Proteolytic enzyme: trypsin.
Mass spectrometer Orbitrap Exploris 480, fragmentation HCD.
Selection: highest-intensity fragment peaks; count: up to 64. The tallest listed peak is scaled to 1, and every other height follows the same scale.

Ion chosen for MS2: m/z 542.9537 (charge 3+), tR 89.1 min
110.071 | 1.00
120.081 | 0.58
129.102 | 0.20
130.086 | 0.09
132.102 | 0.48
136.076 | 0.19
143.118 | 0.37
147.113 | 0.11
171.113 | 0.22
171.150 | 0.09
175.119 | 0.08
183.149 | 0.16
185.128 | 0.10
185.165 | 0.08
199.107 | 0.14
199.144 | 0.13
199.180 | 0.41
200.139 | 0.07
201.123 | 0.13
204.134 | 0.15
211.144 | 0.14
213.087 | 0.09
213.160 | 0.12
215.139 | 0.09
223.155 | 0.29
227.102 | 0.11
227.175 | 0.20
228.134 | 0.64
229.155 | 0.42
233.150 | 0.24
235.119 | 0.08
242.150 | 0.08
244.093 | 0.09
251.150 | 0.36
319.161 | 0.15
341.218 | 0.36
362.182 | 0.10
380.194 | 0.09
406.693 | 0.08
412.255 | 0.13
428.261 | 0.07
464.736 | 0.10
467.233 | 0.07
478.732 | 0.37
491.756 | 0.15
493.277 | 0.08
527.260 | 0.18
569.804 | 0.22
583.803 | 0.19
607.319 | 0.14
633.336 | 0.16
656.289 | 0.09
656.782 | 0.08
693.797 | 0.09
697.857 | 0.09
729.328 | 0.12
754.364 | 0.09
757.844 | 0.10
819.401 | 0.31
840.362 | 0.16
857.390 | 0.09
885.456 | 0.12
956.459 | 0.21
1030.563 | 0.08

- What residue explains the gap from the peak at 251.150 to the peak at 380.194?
  Difference 129.044, in line with glutamate (E) (residue mass 129.043).

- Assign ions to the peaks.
  110.071	H immonium
132.102	y_1
215.139	y_2-H2O
223.155	a_2
233.150	y_2
251.150	b_2
362.182	b_3-H2O
380.194	b_3
478.732	b_8++
493.277	b_4
527.260	b_9++
583.803	b_10++
607.319	b_5
633.336	b_11++
697.857	b_12++
819.401	b_7
956.459	b_8

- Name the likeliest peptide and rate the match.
  HLEINPDHPIVETL, probability 99%

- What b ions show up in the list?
  b2, b3, b4, b5, b7, b8, b9, b10, b11 and b12.

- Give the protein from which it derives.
  Heat shock protein HSP 90-beta (HSP90AB1, Q76LV1), residues 625 to 638 (shared; other genes: 1).